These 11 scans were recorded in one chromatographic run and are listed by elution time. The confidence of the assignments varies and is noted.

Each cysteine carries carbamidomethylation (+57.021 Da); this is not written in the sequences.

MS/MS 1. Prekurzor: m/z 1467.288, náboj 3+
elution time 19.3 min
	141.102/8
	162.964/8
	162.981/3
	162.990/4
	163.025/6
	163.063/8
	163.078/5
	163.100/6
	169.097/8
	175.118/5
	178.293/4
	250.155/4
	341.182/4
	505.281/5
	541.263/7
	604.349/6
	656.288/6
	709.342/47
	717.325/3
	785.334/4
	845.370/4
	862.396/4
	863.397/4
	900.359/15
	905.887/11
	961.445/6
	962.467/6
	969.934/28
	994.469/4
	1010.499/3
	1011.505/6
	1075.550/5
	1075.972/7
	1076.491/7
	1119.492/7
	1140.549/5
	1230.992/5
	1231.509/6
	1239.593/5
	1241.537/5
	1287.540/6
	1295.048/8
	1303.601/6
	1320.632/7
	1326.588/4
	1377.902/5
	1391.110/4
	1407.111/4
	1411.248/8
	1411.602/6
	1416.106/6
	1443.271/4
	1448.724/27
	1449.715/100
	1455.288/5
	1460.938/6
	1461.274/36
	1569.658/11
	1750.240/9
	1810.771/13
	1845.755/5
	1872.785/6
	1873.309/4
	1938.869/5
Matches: {"APVGTDDEDSGSATWEEREESPDKPGSPCASCGLDGQWYR isolated at M+1": "90%"}
Modified residues: only the fixed ones
Elemental formula: C182H268N52O72S2
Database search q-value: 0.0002
From protein: Tudor domain-containing protein 6 (Tdrd6, P61407)
Species: Mus musculus
Precursor neutral mass: 4398.842 Da (M+1 peak)
Order not shown by the fragments: G4-D6, S10-E16, R18-E20, P22-D23, P25-S27, P28-A30, S31-C32, G33-D35, G36-Y39
Peak identities: 175.12: y(1), 709.34: y(5), 994.47: y(8), 1241.54: y(10), 1569.66: y(13), 1810.77: y(16), 905.89: y(16) 2+, 1938.87: y(17), 969.93: y(17) 2+, 1075.97: y(19) 2+, 1119.49: y(20) 2+, 1326.59: y(23) 2+, 1391.11: y(24) 2+, 1750.24: y(31) 2+, 1377.90: y(37) 3+, 1443.27: y(39) 3+, 169.10: b(2), 541.26: b(6), 656.29: b(7), 785.33: b(8), 900.36: b(9), 1230.99: b(23) 2+, 1295.05: b(24) 2+, 1845.76: b(35) 2+, 250.16: b(3)-H2O, 141.10: a(2), 1460.94: precursor-H2O 3+, 1461.27: precursor-NH3 3+, 341.18: internal PDK

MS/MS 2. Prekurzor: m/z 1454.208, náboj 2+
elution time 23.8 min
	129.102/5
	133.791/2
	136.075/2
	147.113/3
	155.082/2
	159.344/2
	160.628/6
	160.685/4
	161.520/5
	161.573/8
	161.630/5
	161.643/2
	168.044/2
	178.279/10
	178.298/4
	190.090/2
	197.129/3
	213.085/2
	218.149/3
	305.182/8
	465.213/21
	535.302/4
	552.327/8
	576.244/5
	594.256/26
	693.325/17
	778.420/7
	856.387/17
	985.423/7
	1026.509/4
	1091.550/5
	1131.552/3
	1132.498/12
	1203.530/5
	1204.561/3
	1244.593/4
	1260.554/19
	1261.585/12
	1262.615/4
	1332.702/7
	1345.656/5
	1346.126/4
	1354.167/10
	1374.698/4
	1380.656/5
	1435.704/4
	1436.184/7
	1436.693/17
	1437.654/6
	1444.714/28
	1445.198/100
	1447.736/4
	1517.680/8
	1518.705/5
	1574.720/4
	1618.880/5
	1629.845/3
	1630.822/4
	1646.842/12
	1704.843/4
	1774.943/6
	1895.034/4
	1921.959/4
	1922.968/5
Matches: {"QAPVRPEQGQGLANSIGAFEYVECSAK isolated at M+1": "95%"}
Modified residues: only the fixed ones
Elemental formula: C125H196N36O42S
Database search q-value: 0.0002
From protein: RIKEN cDNA 4930544G11 gene (4930544G11Rik, Q9CR99)
Species: Mus musculus
Precursor neutral mass: 2906.401 Da (M+1 peak)
Order not shown by the fragments: Q1-A2, P3-R5, P6-E7, Q8-Q10, G11-A13, N14-I16
Peak identities: 147.11: y(1), 218.15: y(2), 305.18: y(3), 465.21: y(4), 594.26: y(5), 693.33: y(6), 856.39: y(7), 985.42: y(8), 1132.50: y(9), 1203.53: y(10), 1260.55: y(11), 1574.72: y(14), 1354.17: y(25) 2+, 552.33: b(5), 778.42: b(7), 1091.55: b(10), 1332.70: b(13), 1646.84: b(16), 1774.94: b(18), 1380.66: b(26) 2+, 129.10: y(1)-H2O, 576.24: y(5)-H2O, 1345.66: y(25)-NH3 2+, 535.30: b(5)-NH3, 1131.55: b(11)-NH3, 1629.85: b(16)-NH3, 1444.71: precursor-H2O 2+, 1445.20: precursor-NH3 2+, 197.13: internal PV, 136.08: imm. Y

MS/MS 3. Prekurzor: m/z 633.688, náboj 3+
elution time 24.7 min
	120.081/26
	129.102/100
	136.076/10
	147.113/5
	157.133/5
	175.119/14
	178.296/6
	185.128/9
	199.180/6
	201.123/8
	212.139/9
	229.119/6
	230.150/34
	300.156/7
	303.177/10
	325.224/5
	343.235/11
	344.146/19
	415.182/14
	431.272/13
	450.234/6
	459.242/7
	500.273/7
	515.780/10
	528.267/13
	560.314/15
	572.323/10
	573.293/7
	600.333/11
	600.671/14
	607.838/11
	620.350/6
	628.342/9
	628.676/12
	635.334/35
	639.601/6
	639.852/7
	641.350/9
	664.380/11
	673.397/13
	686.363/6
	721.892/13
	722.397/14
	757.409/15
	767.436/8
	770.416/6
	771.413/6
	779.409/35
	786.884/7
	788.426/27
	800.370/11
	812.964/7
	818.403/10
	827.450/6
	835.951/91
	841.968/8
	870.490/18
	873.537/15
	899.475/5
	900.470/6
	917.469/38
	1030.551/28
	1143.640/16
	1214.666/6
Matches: {"TSQAALLALLEQ(deam)ELIER": "80%"}
Precursor neutral mass: 1898.042 Da
Peak identities: 175.12: y(1), 788.43: y(6), 917.47: y(7), 459.24: y(7) 2+, 1030.55: y(8), 515.78: y(8) 2+, 1143.64: y(9), 572.32: y(9) 2+, 1214.67: y(10), 607.84: y(10) 2+, 664.38: y(11) 2+, 770.42: y(6)-H2O, 450.23: y(7)-H2O 2+

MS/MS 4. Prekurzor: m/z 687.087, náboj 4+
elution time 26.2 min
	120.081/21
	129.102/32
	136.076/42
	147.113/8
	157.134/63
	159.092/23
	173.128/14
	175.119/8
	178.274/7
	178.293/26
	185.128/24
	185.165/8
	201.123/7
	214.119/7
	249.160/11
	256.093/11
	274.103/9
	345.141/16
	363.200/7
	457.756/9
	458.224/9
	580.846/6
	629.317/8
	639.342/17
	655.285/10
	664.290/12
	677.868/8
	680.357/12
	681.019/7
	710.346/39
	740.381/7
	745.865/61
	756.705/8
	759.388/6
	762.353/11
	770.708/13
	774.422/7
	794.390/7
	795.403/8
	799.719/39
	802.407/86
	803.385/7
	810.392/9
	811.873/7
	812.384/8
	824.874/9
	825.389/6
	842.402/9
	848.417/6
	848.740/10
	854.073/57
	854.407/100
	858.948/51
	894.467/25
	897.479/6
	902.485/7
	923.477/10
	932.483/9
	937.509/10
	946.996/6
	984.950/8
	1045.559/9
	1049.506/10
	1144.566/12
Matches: {"AIYSGGVKDFSTCTLDDFKYLSTR isolated at M+1": "90%"}
Modified residues: only the fixed ones
Elemental formula: C122H186N30O40S
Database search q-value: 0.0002
From protein: Disintegrin and metalloproteinase domain-containing protein 5 (Adam5, Q3TTE0)
Species: Mus musculus
Precursor neutral mass: 2744.319 Da (M+1 peak)
Order not shown by the fragments: A1-I2, G5-K8, D9-S11, T12-T14, F18-K19, Y20-L21, S22-T23
Peak identities: 175.12: y(1), 363.20: y(3), 639.34: y(5), 457.76: y(7) 2+, 1144.57: y(9), 629.32: y(10) 2+, 810.39: y(13) 2+, 984.95: y(16) 2+, 770.71: y(20) 3+, 799.72: y(21) 3+, 854.07: y(22) 3+, 185.13: b(2), 897.48: y(7)-NH3, 157.13: a(2), 214.12: internal GGV, 120.08: imm. F, 136.08: imm. Y, 854.41: y(22) 3+ 13C

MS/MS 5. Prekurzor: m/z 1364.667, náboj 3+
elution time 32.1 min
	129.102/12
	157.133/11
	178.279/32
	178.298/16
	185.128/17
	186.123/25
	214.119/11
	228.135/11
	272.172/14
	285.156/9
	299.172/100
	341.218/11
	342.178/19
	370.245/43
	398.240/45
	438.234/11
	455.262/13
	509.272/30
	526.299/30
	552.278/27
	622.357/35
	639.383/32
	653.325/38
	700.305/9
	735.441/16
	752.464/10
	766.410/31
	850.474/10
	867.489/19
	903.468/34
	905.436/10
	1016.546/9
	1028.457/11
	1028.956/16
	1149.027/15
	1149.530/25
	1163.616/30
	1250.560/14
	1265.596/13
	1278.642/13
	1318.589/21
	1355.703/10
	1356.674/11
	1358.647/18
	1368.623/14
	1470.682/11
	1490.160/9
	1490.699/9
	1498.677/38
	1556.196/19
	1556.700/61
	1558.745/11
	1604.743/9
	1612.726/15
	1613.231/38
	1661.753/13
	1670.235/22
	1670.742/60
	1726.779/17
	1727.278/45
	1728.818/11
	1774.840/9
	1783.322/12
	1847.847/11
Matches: {"LANVQLLDIDGGFVHSDGAISCHDMFDFLHLTGGGYAK isolated at M+1": "90%"}
Modified residues: only the fixed ones
Elemental formula: C182H272N48O56S2
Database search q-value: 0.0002
From protein: Platelet-activating factor acetylhydrolase IB subunit alpha2 (Pafah1b2, Q61206)
Species: Mus musculus
Precursor neutral mass: 4090.979 Da (M+1 peak)
Order not shown by the fragments: L1-A2, G11-V14, H15-D17, G18-I20, S21-F26, G35-K38
Peak identities: 438.23: y(4), 552.28: y(6), 653.33: y(7), 766.41: y(8), 903.47: y(9), 1016.55: y(10), 1163.62: y(11), 1278.64: y(12), 1028.46: y(18) 2+, 1149.03: y(21) 2+, 1318.59: y(24) 2+, 1498.68: y(28) 2+, 1556.20: y(29) 2+, 1612.73: y(30) 2+, 1670.24: y(31) 2+, 1726.78: y(32) 2+, 1783.32: y(33) 2+, 185.13: b(2), 299.17: b(3), 398.24: b(4), 526.30: b(5), 639.38: b(6), 752.46: b(7), 867.49: b(8), 129.10: y(1)-H2O, 1490.16: y(28)-NH3 2+, 1661.75: y(31)-NH3 2+, 509.27: b(5)-NH3, 622.36: b(6)-NH3, 735.44: b(7)-NH3, 850.47: b(8)-NH3, 157.13: a(2), 370.25: a(4), 1358.65: precursor-NH3 3+, 186.12: internal NV-CO, 214.12: internal NV, 228.14: internal VQ, 285.16: internal ANV, 341.22: internal VQL, 342.18: internal NVQ, 455.26: internal NVQL, 1028.96: y(18) 2+ 13C, 1149.53: y(21) 2+ 13C, 1556.70: y(29) 2+ 13C, 1613.23: y(30) 2+ 13C, 1670.74: y(31) 2+ 13C, 1727.28: y(32) 2+ 13C

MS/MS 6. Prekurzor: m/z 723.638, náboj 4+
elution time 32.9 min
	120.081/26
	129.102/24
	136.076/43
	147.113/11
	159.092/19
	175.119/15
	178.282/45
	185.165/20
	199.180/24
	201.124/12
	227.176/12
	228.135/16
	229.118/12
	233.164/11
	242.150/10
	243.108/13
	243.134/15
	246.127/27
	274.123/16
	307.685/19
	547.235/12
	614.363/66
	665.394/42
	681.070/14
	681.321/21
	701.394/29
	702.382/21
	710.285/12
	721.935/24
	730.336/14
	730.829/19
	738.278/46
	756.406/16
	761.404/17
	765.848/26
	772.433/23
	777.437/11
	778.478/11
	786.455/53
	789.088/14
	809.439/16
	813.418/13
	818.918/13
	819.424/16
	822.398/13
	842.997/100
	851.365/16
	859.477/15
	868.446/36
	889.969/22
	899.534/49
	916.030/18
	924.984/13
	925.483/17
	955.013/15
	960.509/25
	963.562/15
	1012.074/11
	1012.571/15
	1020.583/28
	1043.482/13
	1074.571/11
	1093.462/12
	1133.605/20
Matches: {"CIEDGYINQLLEIIQDEKNKTIIK isolated at M+1": "90%"}
Modified residues: only the fixed ones
Elemental formula: C127H212N32O42S
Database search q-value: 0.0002
From protein: Glomulin (Glmn, Q8BZM1)
Species: Mus musculus
Precursor neutral mass: 2890.523 Da (M+1 peak)
Order not shown by the fragments: C1-I2, E3-Y6, I14-I23
Peak identities: 147.11: y(1), 665.39: y(11) 2+, 721.94: y(12) 2+, 786.46: y(13) 2+, 843.00: y(14) 2+, 899.53: y(15) 2+, 963.56: y(16) 2+, 1020.58: y(17) 2+, 274.12: b(2), 738.28: b(6), 851.37: b(7), 1093.46: b(9), 129.10: y(1)-H2O, 1012.07: y(17)-NH3 2+, 246.13: a(2), 710.29: a(6), 136.08: imm. Y, 1012.57: y(17)-NH3 2+ 13C

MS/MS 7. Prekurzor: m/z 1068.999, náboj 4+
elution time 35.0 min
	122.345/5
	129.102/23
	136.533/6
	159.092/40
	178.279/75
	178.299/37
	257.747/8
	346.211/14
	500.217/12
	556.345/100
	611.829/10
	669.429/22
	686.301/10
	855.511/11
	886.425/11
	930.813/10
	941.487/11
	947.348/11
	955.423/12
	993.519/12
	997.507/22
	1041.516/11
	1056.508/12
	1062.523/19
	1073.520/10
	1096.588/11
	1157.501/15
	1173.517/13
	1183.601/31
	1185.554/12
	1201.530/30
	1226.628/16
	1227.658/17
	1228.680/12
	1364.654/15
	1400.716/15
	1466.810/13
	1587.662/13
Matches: {"DLKEENEDEVPTGMPCLESVTIGDDVWDENWLPLQAK isolated at M+1": "55%"}
Precursor neutral mass: 4271.967 Da (M+1 peak)
Peak identities: 346.21: y(3), 556.35: y(5), 669.43: y(6), 855.51: y(7), 1201.53: b(10), 1587.66: b(14), 129.10: y(1)-H2O, 1041.52: y(18)-NH3 2+, 500.22: internal PCLE, 159.09: imm. W

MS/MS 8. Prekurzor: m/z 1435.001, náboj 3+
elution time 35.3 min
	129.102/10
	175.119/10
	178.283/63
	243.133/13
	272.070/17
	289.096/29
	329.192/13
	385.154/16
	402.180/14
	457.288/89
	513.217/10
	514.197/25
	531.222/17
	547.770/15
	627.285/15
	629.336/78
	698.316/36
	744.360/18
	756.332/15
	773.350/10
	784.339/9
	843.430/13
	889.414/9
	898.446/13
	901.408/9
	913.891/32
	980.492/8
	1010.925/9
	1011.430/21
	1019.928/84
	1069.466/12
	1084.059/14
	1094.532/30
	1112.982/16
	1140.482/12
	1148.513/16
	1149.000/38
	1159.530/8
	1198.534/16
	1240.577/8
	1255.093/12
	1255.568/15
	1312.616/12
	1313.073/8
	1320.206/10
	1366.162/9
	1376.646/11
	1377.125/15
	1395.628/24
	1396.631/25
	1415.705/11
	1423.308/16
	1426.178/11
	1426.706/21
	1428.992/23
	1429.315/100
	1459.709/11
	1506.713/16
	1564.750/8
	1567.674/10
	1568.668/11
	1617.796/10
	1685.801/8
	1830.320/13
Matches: {"QCIELEQQFDFLKDLVASVPDMQGDGEDNHVDGDKGPR isolated at M+1": "95%"}
Modified residues: only the fixed ones
Elemental formula: C182H281N51O66S2
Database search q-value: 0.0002
From protein: Dr1-associated corepressor (Drap1, Q9D6N5)
Species: Mus musculus
Precursor neutral mass: 4301.981 Da (M+1 peak)
Order not shown by the fragments: Q1-C2, L5-E6, Q8-A17, P20-D21, M22-Q23, G24-D25, G26-D28, G33-D34, G36-P37
Peak identities: 175.12: y(1), 329.19: y(3), 457.29: y(4), 629.34: y(6), 744.36: y(7), 843.43: y(8), 980.49: y(9), 1094.53: y(10), 547.77: y(10) 2+, 1395.63: y(13), 698.32: y(13) 2+, 1567.67: y(15), 784.34: y(15) 2+, 913.89: y(17) 2+, 1019.93: y(19) 2+, 1069.47: y(20) 2+, 1112.98: y(21) 2+, 289.10: b(2), 402.18: b(3), 531.22: b(4), 773.35: b(6), 901.41: b(7), 1010.93: y(19)-H2O 2+, 272.07: b(2)-NH3, 385.15: b(3)-NH3, 513.22: b(4)-H2O, 514.20: b(4)-NH3, 627.29: b(5)-NH3, 889.41: b(14)-NH3 2+, 1428.99: precursor-NH3 3+, 243.13: internal IE, 1011.43: y(19)-H2O 2+ 13C, 1396.63: y(13) 13C, 1429.32: precursor-NH3 3+ 13C, 1568.67: y(15) 13C

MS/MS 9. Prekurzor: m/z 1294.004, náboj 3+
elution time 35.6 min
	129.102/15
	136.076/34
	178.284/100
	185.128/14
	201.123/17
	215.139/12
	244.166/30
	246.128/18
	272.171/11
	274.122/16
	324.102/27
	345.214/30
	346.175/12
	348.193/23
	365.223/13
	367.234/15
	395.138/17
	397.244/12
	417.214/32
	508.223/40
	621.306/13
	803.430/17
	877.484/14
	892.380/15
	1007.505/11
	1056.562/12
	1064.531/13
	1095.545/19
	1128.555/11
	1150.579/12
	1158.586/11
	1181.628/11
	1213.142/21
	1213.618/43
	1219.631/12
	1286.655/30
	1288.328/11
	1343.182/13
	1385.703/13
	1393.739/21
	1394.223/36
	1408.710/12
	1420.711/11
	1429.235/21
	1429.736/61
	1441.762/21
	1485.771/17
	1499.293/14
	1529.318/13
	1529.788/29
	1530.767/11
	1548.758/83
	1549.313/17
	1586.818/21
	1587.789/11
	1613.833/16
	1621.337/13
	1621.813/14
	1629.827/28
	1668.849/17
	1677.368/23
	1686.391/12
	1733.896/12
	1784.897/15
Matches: {"IAYCISNSLATLFGIQLTGAHVPLQDYEASNSVTPK isolated at M+1": "85%"}
Modified residues: only the fixed ones
Elemental formula: C173H272N44O55S
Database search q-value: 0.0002
From protein: Protein maelstrom homolog (Mael, Q8BVN9)
Species: Mus musculus
Precursor neutral mass: 3878.990 Da (M+1 peak)
Order not shown by the fragments: I1-A2, S6-N7, G14-L17, T18-A20, H21-V22, P23-D26, Y27-E28, A29-V33, P35-K36
Peak identities: 244.17: y(2), 345.21: y(3), 803.43: y(8), 1095.55: y(10), 1548.76: y(14), 1784.90: y(16), 1007.51: y(19) 2+, 1213.14: y(23) 2+, 1286.66: y(24) 2+, 1343.18: y(25) 2+, 1393.74: y(26) 2+, 1429.24: y(27) 2+, 1485.77: y(28) 2+, 1529.32: y(29) 2+, 1629.83: y(31) 2+, 1686.39: y(32) 2+, 185.13: b(2), 348.19: b(3), 508.22: b(4), 621.31: b(5), 129.10: y(1)-H2O, 1530.77: y(14)-H2O, 1420.71: y(27)-NH3 2+, 1621.34: y(31)-NH3 2+, 1677.37: y(32)-H2O 2+, 892.38: b(8)-NH3, 1529.79: b(28)-H2O 2+, 201.12: internal IS, 215.14: internal TL, 246.13: internal CI-CO, 274.12: internal CI, 324.10: internal YC, 395.14: internal AYC, 136.08: imm. Y, 1429.74: y(27) 2+ 13C

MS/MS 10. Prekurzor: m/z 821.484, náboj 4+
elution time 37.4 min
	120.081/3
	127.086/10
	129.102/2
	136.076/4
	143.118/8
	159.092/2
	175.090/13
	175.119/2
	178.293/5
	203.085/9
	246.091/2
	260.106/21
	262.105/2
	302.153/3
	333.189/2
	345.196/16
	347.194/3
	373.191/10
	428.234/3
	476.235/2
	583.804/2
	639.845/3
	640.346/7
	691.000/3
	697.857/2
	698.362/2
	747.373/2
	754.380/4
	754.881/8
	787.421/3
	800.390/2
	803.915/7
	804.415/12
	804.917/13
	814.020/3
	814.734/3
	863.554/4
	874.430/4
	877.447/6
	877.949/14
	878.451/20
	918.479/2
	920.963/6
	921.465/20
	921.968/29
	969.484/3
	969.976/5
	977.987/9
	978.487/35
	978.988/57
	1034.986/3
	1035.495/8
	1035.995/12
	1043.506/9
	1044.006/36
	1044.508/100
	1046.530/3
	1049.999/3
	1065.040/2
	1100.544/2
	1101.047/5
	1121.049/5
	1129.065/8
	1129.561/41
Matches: {"VLDVLLLHRLVLLEVPVVSQQMEELGLAR isolated at M+1": "35%"}
Precursor neutral mass: 3281.907 Da (M+1 peak)
Peak identities: 175.12: y(1), 787.42: y(7), 918.48: y(8), 1046.53: y(9), 814.02: b(14) 2+, 863.55: b(15) 2+

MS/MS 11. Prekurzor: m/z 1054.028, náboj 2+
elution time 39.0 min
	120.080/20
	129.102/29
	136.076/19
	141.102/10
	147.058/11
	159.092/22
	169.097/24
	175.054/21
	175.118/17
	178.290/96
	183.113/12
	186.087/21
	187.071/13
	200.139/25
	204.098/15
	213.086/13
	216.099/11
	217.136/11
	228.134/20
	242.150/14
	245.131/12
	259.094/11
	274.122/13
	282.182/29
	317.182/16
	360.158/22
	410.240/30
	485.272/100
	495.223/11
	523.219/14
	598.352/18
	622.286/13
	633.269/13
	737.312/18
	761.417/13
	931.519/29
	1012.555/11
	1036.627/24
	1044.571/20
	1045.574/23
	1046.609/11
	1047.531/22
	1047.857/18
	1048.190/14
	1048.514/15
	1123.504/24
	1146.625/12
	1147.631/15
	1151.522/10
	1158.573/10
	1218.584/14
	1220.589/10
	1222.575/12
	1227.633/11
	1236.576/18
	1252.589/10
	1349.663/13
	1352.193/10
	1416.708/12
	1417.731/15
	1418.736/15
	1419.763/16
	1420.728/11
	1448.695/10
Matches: {"(carb)-MVPDFYVDSIADLLPALQG": "40%"}
Precursor neutral mass: 2106.041 Da
Peak identities: 204.10: y(2), 317.18: y(3), 485.27: y(5), 598.35: y(6), 175.05: b(1), 274.12: b(2), 633.27: b(5), 186.09: y(2)-H2O, 187.07: y(2)-NH3, 147.06: a(1), 282.18: internal LPA, 360.16: internal PDF, 410.24: internal PALQ, 523.22: internal PDFY, 622.29: internal PDFYV, 737.31: internal PDFYVD, 120.08: imm. F, 136.08: imm. Y

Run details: The origin of the sample is Mus musculus. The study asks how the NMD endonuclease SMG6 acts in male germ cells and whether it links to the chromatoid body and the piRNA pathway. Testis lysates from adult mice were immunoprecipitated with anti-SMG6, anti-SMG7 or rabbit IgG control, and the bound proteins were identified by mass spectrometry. Adult mouse testis lysate in nondenaturing buffer; IP with anti-SMG6, anti-SMG7 or rabbit IgG on Dynabeads Protein G; washed; nanoLC (C18, 30 min gradient) Orbitrap MS with HCD data-dependent acquisition. Sample details: material: chromatoid body from testis; genotype: control (Smg6 floxed, Ngn3-Cre negative); extract: DDX4 immunoprecipitation (chromatoid body isolation). Peptides were produced with trypsin as the protease. The peptide ions were fragmented by HCD; the mass spectrometer was LTQ Orbitrap Elite.